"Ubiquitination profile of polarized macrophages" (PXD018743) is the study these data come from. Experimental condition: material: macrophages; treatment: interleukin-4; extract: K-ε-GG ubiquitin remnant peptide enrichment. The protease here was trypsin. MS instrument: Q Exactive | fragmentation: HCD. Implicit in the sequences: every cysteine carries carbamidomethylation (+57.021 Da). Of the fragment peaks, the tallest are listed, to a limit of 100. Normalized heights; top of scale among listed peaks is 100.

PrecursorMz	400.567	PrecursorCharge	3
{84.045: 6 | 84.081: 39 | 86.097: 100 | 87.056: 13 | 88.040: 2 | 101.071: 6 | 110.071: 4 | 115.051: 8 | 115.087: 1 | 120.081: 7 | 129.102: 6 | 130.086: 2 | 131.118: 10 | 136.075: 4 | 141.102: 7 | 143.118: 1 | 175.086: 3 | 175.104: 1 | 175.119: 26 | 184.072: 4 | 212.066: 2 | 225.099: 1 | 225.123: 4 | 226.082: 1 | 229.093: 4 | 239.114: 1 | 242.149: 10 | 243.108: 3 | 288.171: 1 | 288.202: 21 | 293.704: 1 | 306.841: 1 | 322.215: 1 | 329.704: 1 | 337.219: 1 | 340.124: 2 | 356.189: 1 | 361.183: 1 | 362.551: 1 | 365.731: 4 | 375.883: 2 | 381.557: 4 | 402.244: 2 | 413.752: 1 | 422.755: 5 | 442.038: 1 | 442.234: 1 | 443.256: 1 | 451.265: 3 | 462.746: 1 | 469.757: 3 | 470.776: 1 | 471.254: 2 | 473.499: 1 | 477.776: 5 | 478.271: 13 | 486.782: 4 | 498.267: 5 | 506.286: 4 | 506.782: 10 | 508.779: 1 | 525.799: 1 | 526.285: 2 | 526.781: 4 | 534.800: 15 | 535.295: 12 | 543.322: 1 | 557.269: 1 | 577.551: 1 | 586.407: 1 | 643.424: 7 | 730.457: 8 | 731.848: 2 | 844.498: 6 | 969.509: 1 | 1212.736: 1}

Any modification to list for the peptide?
Yes (a diglycine remnant of ubiquitin on K6).

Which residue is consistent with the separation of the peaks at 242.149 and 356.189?
It works out to 114.040, which fits asparagine (N) (residue mass 114.043).

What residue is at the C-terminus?
Arginine, R.

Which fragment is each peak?
y1 +R = 175.12, y2 +L = 288.20, y4 +K(+114.04)L = 643.42, y4(2+) = 322.22, y5 +S = 730.46, y5(2+) = 365.73, y6 +N = 844.50, y6(2+) = 422.76, b2 +IQ = 242.15, b3 +N = 356.19, b5 +NS = 557.27, y6-H2O(2+) = 413.75, y8-H2O(2+) = 534.80, y8-NH3(2+) = 535.30, b2-NH3 = 225.12, int(NN) = 229.09, int(QN) = 243.11, imm Q-NH3 = 84.05, imm L/I = 86.10, imm N = 87.06, imm Q = 101.07

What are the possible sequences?
IQNNSK(+114.04)LLR, 0.99